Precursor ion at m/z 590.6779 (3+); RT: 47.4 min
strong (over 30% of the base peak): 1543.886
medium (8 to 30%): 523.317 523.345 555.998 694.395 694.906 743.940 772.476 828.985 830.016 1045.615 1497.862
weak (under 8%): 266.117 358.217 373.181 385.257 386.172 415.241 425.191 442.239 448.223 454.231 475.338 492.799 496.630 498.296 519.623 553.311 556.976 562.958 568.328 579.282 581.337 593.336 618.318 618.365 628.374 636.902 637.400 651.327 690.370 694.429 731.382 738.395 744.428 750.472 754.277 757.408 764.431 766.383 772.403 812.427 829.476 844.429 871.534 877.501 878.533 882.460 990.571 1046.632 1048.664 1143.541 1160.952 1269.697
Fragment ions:
* 1045.615 = y9
* 523.317 = y9++
* 694.395 = y12++
* 743.940 = y13++
* 1543.886 = y14
* 828.985 = y15++
* 498.296 = b5
* 628.374 = y11-NH3++
Call: IIGVDLNPAKFEIGKR 90%
Modifications: none
Mass error: -4.6 ppm
Explained intensity: 39%
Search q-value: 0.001
Residues the ladder does not order: L6-N7, P8-R16

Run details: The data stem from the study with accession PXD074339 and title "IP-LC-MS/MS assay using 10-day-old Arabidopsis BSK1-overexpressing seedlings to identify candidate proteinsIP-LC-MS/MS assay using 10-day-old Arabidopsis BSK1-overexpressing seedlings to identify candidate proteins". Sample species: Arabidopsis thaliana. Seedling proteins extracted in sucrose/Tris buffer, anti-GFP magnetic bead immunoprecipitation, DTT reduction, iodoacetamide alkylation, trypsin digestion; Easy-nLC 1200 coupled to timsTOF Pro LC-MS/MS. The sample: material: seedlings; time: 10 days; extract: anti-GFP immunoprecipitation. enzyme=trypsin. Run on timsTOF Pro, fragmented with CID.